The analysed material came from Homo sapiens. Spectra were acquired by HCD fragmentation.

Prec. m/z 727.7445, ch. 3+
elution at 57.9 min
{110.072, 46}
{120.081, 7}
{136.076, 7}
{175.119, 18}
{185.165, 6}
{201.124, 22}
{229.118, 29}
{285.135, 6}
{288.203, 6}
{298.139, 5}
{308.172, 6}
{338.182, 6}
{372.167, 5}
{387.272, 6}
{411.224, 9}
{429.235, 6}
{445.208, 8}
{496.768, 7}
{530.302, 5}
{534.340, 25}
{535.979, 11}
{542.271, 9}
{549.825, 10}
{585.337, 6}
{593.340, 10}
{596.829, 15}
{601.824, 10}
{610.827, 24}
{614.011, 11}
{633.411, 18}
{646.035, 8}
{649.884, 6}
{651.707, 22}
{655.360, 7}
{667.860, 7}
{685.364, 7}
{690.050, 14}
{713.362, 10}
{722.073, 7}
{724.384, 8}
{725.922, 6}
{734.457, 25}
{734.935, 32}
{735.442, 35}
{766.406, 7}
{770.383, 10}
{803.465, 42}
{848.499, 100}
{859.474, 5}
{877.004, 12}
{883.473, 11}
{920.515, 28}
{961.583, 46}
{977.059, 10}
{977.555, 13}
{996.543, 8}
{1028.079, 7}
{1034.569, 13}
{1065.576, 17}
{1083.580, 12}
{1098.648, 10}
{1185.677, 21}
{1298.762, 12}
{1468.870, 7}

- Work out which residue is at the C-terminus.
  Arginine, symbol R.

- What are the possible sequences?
  IDISFHGILSHINTVFVLR [99%]

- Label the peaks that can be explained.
  175.119 -> y1 +R | 288.203 -> y2 +L | 387.272 -> y3 +V | 534.340 -> y4 +F | 633.411 -> y5 +V | 734.457 -> y6 +T | 848.499 -> y7 +N | 961.583 -> y8 +I | 1098.648 -> y9 +H | 549.825 -> y9++ | 1185.677 -> y10 +S | 593.340 -> y10++ | 1298.762 -> y11 +L | 649.884 -> y11++ | 1468.870 -> y13 +GI | 734.935 -> y13++ | 803.465 -> y14++ +H | 877.004 -> y15++ +F | 920.515 -> y16++ +S | 614.011 -> y16+++ | 977.059 -> y17++ +I | 651.707 -> y17+++ | 1034.569 -> y18++ +D | 690.050 -> y18+++ | 229.118 -> b2 +ID | 429.235 -> b4 +IS | 713.362 -> b6 +FH | 770.383 -> b7 +G | 883.473 -> b8 +I | 996.543 -> b9 +L | 1083.580 -> b10 +S | 610.827 -> b11++ +H | 724.384 -> b13++ +IN | 411.224 -> b4-H2O | 1065.576 -> b10-H2O | 601.824 -> b11-H2O++ | 766.406 -> b14-NH3++ | 201.124 -> a2 | 685.364 -> a6 | 722.073 -> precursor-NH3+++ | 285.135 -> int. FH | 308.172 -> int. HGI | 338.182 -> int. LSH | 372.167 -> int. SFH | 110.072 -> H immonium | 120.081 -> F immonium | 735.442 -> y13++ iso1 | 977.555 -> y17++ iso1